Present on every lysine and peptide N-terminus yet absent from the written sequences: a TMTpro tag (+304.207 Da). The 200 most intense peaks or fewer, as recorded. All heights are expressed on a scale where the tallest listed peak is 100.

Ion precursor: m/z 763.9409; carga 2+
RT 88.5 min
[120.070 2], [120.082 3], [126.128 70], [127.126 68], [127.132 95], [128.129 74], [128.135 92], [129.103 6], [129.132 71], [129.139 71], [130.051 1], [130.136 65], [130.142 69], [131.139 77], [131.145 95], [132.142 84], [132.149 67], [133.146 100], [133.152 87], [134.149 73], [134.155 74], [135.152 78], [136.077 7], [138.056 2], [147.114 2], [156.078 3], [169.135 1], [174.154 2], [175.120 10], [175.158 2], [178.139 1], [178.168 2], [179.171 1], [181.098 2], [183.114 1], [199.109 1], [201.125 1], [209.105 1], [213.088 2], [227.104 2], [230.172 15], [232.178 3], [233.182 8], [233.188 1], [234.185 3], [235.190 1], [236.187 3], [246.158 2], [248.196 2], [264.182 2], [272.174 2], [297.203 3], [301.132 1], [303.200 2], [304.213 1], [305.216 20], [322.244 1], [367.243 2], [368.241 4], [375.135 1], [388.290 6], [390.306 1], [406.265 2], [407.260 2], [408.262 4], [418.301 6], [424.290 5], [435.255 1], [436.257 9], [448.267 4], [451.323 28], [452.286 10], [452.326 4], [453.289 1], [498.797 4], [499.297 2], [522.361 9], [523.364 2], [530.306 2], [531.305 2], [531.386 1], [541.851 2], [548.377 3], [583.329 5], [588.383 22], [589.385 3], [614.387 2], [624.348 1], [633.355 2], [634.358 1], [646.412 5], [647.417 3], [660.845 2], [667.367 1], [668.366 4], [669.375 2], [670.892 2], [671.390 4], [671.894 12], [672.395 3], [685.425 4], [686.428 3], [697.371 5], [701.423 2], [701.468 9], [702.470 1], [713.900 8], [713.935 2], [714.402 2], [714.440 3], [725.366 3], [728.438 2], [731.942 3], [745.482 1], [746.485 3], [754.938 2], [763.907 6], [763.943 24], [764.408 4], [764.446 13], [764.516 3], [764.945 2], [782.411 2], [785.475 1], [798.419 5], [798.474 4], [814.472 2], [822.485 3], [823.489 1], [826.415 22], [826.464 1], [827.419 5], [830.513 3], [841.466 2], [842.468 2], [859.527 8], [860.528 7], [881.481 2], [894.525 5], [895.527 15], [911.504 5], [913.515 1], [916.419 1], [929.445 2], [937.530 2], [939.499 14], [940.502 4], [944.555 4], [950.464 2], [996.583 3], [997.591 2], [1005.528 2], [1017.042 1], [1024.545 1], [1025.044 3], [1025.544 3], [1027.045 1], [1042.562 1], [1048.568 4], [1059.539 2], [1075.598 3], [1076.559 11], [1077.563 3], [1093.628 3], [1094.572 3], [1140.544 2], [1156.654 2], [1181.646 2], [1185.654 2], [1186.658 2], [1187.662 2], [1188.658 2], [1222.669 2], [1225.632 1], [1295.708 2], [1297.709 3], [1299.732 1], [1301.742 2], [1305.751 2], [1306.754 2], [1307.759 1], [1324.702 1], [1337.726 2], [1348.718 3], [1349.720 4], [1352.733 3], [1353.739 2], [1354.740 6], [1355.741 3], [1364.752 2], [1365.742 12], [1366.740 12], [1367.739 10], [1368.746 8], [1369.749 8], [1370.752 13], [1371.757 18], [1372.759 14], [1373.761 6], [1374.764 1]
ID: FMNELHK
How sure: confident, 99%
PTMs: only the fixed ones | Calculated monoisotopic mass: 1525.8572 Da | Precursor error: +6.6 ppm | Matched intensity: 76% | Bonds covered: 6 of 6 | Protein's organism: Mus musculus
Matched peaks: 120.082 is F immonium | 126.128 is tag reporter | 127.126 is tag reporter | 127.132 is tag reporter | 128.129 is tag reporter | 128.135 is tag reporter | 129.132 is tag reporter | 129.139 is tag reporter | 130.136 is tag reporter | 130.142 is tag reporter | 131.139 is tag reporter | 131.145 is tag reporter | 132.142 is tag reporter | 132.149 is tag reporter | 133.146 is tag reporter | 133.152 is tag reporter | 134.149 is tag reporter | 134.155 is tag reporter | 135.152 is tag reporter | 305.216 is whole tag | 375.135 is internal MNE | 424.290 is a1 | 451.323 is y1 | 452.286 is b1 | 452.326 is y1 iso1 | 453.289 is b1 iso1 | 583.329 is b2 | 588.383 is y2 | 589.385 is y2 iso1 | 697.371 is b3 | 701.468 is y3 | 702.470 is y3 iso1 | 754.938 is precursor-H2O^2 | 763.943 is precursor^2 | 764.446 is precursor^2 iso1 | 764.945 is precursor^2 iso2 | 798.419 is a4 | 826.415 is b4 | 827.419 is b4 iso1 | 830.513 is y4 | 911.504 is a5 | 939.499 is b5 | 940.502 is b5 iso1 | 944.555 is y5 | 1048.568 is a6 | 1059.539 is b6-NH3 | 1075.598 is y6 | 1076.559 is b6 | 1077.563 is b6 iso1

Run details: The biological material was derived from Mus musculus. Conditions of this sample: run type: fraction series; material: hippocampus; fraction: 12. Cleavage enzyme: trypsin. MS/MS on Orbitrap Exploris 480, fragmentation by HCD.